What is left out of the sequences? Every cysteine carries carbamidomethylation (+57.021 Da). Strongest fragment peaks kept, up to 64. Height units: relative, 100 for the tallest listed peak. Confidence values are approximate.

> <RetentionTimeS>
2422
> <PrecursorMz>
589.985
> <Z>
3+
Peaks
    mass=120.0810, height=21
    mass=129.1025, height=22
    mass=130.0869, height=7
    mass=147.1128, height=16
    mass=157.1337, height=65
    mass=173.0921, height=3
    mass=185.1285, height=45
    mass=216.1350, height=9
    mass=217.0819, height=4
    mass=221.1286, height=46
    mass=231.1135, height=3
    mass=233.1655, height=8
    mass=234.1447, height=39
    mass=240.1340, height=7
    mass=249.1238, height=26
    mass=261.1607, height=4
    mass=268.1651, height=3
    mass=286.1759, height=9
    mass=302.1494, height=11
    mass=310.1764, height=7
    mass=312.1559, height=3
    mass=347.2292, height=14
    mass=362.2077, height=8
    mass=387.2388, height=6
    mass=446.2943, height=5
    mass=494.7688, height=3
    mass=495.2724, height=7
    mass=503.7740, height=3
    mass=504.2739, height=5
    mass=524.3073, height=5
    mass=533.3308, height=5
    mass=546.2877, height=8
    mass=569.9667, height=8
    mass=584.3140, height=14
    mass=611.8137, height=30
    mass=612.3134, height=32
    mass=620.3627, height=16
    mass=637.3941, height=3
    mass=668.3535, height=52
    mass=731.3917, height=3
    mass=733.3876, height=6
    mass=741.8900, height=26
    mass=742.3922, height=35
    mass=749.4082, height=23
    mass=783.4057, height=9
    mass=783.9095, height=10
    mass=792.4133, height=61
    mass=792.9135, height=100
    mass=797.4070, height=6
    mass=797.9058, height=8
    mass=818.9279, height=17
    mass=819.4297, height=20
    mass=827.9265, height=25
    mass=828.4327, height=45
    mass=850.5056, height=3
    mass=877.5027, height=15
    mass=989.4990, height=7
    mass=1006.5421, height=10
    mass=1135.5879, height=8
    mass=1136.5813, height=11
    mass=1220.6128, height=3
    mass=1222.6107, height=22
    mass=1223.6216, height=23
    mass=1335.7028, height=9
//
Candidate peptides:
#1 LATFLSEEKESSVLSK	confident
Modified residues: none; Molecular formula: C78H130N18O28; Explained intensity: 90%; Bond coverage: 15 of 15; Species: Homo sapiens; Residues the ladder does not order: none
Identified fragments:
792.91,y14^2+i
157.13,a2
792.41,y14^2
668.35,y12^2
221.13,int TF-CO
828.43,y15^2+i
185.13,b2
234.14,y2
742.39,y13^2+i
612.31,y11^2+i
611.81,y11^2
249.12,int TF
741.89,y13^2
827.93,y15^2
1223.62,y11+i
749.41,y7
1222.61,y11
129.10,y1-H2O
120.08,imm F
819.43,y15-H2O^2+i
818.93,y15-H2O^2
620.36,y6
147.11,y1
877.50,y8
347.23,y3
584.31,precursor-NH3^3
1136.58,y10+i
783.91,y14-H2O^2+i
1006.54,y9
783.41,y14-H2O^2
286.18,b3
216.14,y2-H2O
1335.70,y12
1135.59,y10
233.17,int FL-CO
362.21,int TFL
130.09,y1-NH3
533.33,y5
446.29,y4
217.08,int SE
261.16,int FL
173.09,int AT
731.39,y7-H2O
494.77,y9-H2O^2
231.11,int TF-H2O
268.17,b3-H2O
503.77,y9^2

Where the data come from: The biological material was derived from Homo sapiens. Peptide fragmentation: HCD.